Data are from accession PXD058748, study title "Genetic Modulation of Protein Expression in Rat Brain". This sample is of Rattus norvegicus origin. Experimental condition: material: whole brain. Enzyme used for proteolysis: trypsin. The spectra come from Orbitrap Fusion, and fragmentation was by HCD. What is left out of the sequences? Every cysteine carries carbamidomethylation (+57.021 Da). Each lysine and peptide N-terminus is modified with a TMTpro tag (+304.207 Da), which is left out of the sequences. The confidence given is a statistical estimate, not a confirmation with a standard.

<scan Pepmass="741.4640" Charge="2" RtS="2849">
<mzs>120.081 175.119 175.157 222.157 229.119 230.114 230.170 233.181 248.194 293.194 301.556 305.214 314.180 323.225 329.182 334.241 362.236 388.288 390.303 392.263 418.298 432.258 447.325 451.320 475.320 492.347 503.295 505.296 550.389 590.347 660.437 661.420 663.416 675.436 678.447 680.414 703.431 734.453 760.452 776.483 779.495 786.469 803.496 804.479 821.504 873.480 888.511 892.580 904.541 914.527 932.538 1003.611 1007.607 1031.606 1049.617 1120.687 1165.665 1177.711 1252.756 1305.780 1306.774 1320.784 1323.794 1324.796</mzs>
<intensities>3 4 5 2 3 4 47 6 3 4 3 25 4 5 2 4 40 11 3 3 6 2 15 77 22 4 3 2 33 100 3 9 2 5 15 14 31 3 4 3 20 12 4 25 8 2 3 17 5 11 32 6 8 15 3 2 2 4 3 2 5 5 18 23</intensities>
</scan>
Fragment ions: 229.119 is internal ID, 230.114 is internal TQ, 305.214 is cleaved tag, 329.182 is internal TQV, 334.241 is a(1), 362.236 is b(1), 447.325 is a(2), 451.320 is y(1), 475.320 is b(2), 550.389 is y(2), 590.347 is b(3), 660.437 is y(3)-H2O, 661.420 is y(3)-NH3, 675.436 is a(4), 678.447 is y(3), 703.431 is b(4), 776.483 is a(5), 779.495 is y(4), 786.469 is b(5)-H2O, 804.479 is b(5), 892.580 is y(5), 904.541 is a(6), 914.527 is b(6)-H2O, 932.538 is b(6), 1003.611 is a(7), 1007.607 is y(6), 1031.606 is b(7), 1120.687 is y(7)
Suggested sequence: GIDLTQVK, 0.99
Chemical formula: C54[13C]14H118N12[15N]4O19
Error: +1.6 ppm
Share of listed intensity explained: 71%
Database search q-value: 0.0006
Protein's organism: Rattus norvegicus